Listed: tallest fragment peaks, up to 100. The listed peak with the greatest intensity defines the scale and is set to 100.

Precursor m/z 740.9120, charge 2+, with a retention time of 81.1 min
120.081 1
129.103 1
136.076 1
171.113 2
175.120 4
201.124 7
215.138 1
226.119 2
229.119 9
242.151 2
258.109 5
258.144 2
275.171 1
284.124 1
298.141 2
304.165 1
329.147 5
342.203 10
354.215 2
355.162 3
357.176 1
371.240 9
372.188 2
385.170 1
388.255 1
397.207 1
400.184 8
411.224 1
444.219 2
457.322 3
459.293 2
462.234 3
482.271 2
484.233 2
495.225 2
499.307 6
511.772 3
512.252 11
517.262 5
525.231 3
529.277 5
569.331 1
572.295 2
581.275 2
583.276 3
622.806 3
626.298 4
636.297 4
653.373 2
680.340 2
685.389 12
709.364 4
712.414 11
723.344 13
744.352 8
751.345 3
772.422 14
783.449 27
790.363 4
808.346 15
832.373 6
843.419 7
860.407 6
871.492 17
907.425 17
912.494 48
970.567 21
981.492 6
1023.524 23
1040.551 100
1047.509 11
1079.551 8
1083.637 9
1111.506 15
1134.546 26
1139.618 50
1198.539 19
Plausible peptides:
1. DILVQEANVQPVR 0.99
Monoisotopic mass: 1479.8045 Da | Matched intensity: 48% | Cleavages seen: 8 of 12 | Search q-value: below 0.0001 | From protein: Serine/threonine-protein phosphatase (BN1205_064990, B9Q7H0) | Residues: 73-85 | Taxon: Toxoplasma gondii | Residues the ladder does not order: D1-I2, N8-Q10, P11-V12
Peak assignments: y1 (175.120) | a2 (201.124) | internal-QP (226.119) | b2 (229.119) | internal-QE (258.109) | internal-QEA (329.147) | b3 (342.203) | y3-NH3 (354.215) | internal-VQE (357.176) | y3 (371.240) | y4-NH3 (482.271) | y9-H2O^2 (511.772) | b5 (569.331) | y6 (712.414) | y7 (783.449) | y8 (912.494) | y9-NH3 (1023.524) | y9 (1040.551) | y10 (1139.618)

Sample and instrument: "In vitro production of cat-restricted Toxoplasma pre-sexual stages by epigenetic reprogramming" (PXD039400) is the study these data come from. Species listed for the study: Homo sapiens and Toxoplasma gondii RH. The sample: strain: RH AP2XII-1 mAID / AP2XI-2 mAID; material: infected human foreskin fibroblast cells; genotype: AP2XII-1 and AP2XI-2 conditional double knockdown (auxin-inducible degron); treatment: indole-3-acetic acid (AP2 depletion); time: 48 h; medium: DMEM with 10% fetal bovine serum. Digestion protease: trypsin. Spectra were acquired on Q Exactive HF.